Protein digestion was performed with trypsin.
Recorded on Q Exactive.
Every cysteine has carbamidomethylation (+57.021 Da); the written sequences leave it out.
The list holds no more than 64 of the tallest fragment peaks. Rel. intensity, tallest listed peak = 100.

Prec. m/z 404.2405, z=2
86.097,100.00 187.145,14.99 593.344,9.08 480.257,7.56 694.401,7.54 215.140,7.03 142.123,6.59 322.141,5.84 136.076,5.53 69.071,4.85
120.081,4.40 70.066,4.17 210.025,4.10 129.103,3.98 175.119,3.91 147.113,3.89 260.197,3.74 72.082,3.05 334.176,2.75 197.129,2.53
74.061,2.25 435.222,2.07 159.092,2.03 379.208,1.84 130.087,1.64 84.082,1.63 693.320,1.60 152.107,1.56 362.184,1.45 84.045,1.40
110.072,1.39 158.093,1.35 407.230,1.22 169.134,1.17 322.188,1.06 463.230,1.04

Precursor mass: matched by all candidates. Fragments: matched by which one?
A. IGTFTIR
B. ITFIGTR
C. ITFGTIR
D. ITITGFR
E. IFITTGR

D fits best.

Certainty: confident, 99%
Fragment matches: 175.119 is y1 | 322.188 is y2 | 379.208 is y3 | 480.257 is y4 | 593.344 is y5 | 215.140 is b2 | 158.093 is y1-NH3 | 362.184 is y3-NH3 | 463.230 is y4-NH3 | 197.129 is b2-H2O | 187.145 is a2 | 74.061 is immonium T | 86.097 is immonium L/I | 120.081 is immonium F